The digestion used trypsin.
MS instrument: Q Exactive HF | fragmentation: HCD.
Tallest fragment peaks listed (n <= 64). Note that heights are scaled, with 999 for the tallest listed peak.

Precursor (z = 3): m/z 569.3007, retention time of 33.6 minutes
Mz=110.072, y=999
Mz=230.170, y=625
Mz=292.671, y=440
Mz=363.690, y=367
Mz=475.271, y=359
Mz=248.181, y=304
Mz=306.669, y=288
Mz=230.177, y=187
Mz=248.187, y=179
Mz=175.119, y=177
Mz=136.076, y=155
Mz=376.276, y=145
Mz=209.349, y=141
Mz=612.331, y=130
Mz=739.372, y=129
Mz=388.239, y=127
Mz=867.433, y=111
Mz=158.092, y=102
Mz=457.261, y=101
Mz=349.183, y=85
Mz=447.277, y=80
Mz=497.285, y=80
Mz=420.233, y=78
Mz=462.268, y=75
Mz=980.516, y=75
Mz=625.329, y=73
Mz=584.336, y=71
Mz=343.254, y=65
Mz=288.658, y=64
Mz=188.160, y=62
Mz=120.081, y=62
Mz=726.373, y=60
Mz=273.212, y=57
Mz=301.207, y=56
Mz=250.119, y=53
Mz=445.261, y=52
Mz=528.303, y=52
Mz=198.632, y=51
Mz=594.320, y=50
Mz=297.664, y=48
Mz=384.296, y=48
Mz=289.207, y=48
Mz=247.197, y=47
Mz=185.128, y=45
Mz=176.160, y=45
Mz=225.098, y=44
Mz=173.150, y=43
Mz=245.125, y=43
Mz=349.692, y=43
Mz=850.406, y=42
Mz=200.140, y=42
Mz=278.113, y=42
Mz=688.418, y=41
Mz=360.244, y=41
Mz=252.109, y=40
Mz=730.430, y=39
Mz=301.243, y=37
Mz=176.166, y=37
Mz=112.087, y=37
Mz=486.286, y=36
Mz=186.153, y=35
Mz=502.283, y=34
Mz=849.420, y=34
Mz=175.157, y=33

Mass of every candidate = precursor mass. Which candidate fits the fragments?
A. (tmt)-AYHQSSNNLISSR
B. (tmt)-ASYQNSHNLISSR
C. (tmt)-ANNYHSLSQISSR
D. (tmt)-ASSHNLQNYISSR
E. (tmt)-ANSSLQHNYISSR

It's D: (tmt)-ASSHNLQNYISSR. The matched b and y ions number 4 for A, 5 for B, 4 for C, 15 for D and 7 for E.

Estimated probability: 0.99
Assignments:
  110.07 imm H
  112.09 imm R-NH3
  136.08 imm Y
  158.09 y1-NH3
  175.12 y1
  225.10 int(SH)
  230.17 tag ion
  245.13 y2-NH3
  250.12 int(NY-CO)
  252.11 int(HN)
  273.21 a1
  278.11 int(NY)
  297.66 b4-H2O++
  301.21 b1
  306.67 b4++
  349.18 y3
  360.24 a2
  363.69 b5++
  388.24 b2
  420.23 b6++
  447.28 a3
  457.26 b3-H2O
  462.27 y4
  475.27 b3
  584.34 a4
  594.32 b4-H2O
  612.33 b4
  625.33 y5
  726.37 b5
  739.37 y6
  849.42 y7-H2O
  850.41 y7-NH3
  867.43 y7
  980.52 y8